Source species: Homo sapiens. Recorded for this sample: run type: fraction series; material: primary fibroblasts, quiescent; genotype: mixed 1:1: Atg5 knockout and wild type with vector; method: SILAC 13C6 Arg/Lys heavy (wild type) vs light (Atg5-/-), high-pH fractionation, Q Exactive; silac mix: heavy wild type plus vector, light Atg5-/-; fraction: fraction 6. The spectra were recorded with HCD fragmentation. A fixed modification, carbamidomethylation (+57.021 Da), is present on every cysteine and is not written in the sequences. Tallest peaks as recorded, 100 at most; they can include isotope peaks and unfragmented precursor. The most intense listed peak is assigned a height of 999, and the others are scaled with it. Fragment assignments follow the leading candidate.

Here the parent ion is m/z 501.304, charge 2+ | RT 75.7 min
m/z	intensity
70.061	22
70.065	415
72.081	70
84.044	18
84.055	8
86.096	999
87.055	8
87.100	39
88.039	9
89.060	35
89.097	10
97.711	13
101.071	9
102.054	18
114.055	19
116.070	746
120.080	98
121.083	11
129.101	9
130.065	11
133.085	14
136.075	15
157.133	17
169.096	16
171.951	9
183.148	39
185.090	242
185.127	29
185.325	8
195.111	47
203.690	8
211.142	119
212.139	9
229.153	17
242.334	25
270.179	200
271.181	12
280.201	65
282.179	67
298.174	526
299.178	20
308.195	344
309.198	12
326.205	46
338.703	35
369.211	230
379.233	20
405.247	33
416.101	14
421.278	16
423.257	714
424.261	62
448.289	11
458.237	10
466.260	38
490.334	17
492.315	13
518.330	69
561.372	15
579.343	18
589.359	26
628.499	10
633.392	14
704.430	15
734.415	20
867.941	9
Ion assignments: 116.070 -> y1 +P; 229.153 -> y2 +L; 326.205 -> y3 +P; 423.257 -> y4 +P; 633.392 -> y6 +PL; 704.430 -> y7 +A; 114.055 -> b1 +(+42.01)-A; 185.090 -> b2 +A; 298.174 -> b3 +L; 369.211 -> b4 +A; 466.260 -> b5 +P; 579.343 -> b6 +L; 211.142 -> y2-H2O; 308.195 -> y3-H2O; 405.247 -> y4-H2O; 270.179 -> a3; 157.133 -> internal-AL-CO; 169.096 -> internal-AP; 185.127 -> internal-AL; 195.111 -> internal-PP; 282.179 -> internal-LAP; 379.233 -> internal-APLP; 421.278 -> internal-LPPL; 518.330 -> internal-PLPPL; 70.065 -> imm(P); 86.096 -> imm(L/I); 87.100 -> imm(L/I) 13C; 271.181 -> a3 13C; 299.178 -> b3 13C; 309.198 -> y3-H2O 13C; 424.261 -> y4 13C
First choice: (+42.01)-AALAPLPPLP
Match confidence: very high
Other candidates: none close
Molecular formula: C49H80N10O12
Theoretical neutral mass: 1000.5957 Da
Bonds covered: 9 of 9
Protein: Vacuolar protein sorting-associated protein VTA1 homolog (VTA1, Q9NP79)
Species: Homo sapiens
Residues the ladder does not order: none